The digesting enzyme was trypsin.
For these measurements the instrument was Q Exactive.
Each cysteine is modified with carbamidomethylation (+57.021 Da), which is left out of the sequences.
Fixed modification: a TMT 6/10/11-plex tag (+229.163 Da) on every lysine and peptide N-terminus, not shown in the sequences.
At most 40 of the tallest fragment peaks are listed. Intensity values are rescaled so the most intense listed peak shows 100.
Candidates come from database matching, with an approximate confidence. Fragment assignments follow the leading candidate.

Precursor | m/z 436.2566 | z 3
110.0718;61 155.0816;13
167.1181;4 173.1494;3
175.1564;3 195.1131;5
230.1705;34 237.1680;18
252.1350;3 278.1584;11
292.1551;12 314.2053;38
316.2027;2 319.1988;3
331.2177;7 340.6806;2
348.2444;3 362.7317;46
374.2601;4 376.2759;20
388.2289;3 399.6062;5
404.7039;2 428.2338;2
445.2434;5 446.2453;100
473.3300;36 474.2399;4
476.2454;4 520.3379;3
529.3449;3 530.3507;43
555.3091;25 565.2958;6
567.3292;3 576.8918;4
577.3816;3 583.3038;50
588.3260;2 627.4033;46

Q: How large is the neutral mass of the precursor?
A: Computed: 1305.748 Da. Method: (m/z − 1.00728) × 3.

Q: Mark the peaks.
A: 376.2759 y1 +K | 473.3300 y2 +P | 237.1680 y2 2+ | 530.3507 y3 +G | 627.4033 y4 +P | 314.2053 y4 2+ | 362.7317 y5 2+ +P | 331.2177 b1 +T | 446.2453 b2 +D | 583.3038 b3 +H | 292.1551 b3 2+ | 340.6806 b4 2+ +P | 428.2338 b2-H2O | 565.2958 b3-H2O | 555.3091 a3 | 155.0816 int. PG | 167.1181 int. PP-CO | 195.1131 int. PP | 252.1350 int. PPG | 110.0718 H immonium | 230.1705 tag ion

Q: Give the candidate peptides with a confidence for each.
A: TDHPPGPK (confident, 99%)

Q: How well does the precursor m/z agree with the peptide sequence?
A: The deviation from the calculated m/z of 436.2555 is +2.5 ppm.

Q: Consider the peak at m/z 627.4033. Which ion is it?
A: Peak m/z 627.4033 -> y4: the last 4 residues (PGPK), charge 1+.

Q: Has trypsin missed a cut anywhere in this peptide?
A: No, none.